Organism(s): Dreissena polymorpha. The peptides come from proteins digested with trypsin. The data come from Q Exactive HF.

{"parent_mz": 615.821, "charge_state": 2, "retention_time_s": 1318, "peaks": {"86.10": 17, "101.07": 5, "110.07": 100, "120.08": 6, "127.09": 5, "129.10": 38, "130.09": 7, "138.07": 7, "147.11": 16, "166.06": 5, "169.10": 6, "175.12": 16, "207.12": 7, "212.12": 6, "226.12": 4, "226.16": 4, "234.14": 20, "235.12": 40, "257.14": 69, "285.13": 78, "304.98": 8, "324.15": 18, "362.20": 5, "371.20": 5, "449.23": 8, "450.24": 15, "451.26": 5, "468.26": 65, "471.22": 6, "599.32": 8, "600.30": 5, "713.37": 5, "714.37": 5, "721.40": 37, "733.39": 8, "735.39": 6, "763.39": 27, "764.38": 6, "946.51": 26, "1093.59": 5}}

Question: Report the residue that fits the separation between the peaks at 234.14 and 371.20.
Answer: The peaks are 137.06 apart, matching histidine (H) with residue mass 137.06.

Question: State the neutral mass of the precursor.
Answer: 1229.627 Da. Working: subtract the proton mass 1.00728 from the m/z, then multiply by 2.

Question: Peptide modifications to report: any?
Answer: Modifications to report: none.

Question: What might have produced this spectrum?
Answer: {"HFGPAPGVPHSK": "confident"}

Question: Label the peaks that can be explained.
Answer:
imm(H)	110.07
b2+	285.13
a2+	257.14
y4+	468.26
int(PH)	235.12
y1-H2O+	129.10
y7+	721.40
b8+	763.39
y10+	946.51
y2+	234.14
b3-H2O+	324.15
y1+	147.11
y4-H2O+	450.24
int(PH-CO)	207.12
y1-NH3+	130.09
a8+	735.39
imm(F)	120.08
int(PA)	169.10
y3+	371.20
y11+	1093.59
int(GPA)	226.12

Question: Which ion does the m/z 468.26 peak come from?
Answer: The ion y4+ gives the peak at m/z 468.26; it corresponds to the last 4 residues (PHSK), charge 1+.

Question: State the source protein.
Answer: Large ribosomal subunit protein uL15/eL18 domain-containing protein (DPMN_035853, A0A9D4MBF6), residues 151 to 162.

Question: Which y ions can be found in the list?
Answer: y1, y2, y3, y4, y7, y10 and y11.